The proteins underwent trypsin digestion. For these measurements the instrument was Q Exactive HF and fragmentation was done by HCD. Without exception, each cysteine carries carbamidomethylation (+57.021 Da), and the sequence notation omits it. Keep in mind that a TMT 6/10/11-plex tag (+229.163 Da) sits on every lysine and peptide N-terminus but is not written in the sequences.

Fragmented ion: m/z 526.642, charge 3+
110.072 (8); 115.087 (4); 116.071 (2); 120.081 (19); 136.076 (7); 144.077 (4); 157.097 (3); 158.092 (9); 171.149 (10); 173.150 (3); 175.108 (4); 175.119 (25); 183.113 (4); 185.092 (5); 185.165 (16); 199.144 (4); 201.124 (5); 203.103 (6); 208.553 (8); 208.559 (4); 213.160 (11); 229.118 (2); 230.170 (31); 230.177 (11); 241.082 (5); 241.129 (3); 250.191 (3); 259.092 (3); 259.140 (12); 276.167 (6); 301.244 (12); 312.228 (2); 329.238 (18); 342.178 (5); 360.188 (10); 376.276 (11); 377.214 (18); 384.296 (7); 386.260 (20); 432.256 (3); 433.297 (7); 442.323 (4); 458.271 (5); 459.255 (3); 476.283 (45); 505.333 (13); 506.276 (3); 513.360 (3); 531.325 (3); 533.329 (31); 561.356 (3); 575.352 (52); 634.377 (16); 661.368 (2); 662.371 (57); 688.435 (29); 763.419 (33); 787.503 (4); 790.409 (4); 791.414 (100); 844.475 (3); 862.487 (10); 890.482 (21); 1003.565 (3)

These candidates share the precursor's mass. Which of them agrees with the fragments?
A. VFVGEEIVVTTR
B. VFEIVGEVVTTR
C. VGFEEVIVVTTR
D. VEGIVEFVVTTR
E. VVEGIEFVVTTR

Answer: C

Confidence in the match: confident, 99%
Annotated peaks: 120.081: imm(F); 158.092: y1-NH3; 171.149: int. VV-CO; 175.108: int. TT-CO; 175.119: y1; 183.113: int. VT-H2O; 185.092: int. TT-H2O; 185.165: int. VI-CO; 199.144: int. VV; 201.124: int. VT; 203.103: int. TT; 213.160: int. VI; 229.118: int. EV; 230.170: cleaved tag; 241.082: int. EE-H2O; 259.092: int. EE; 259.140: y2-NH3; 276.167: y2; 301.244: a1; 312.228: int. VIV; 329.238: b1; 360.188: y3-NH3; 377.214: y3; 386.260: b2; 458.271: y4-H2O; 459.255: y4-NH3; 476.283: y4; 505.333: a3; 533.329: b3; 575.352: y5; 634.377: a4; 662.371: b4; 688.435: y6; 763.419: a5; 787.503: y7; 791.414: b5; 862.487: a6; 890.482: b6; 1003.565: b7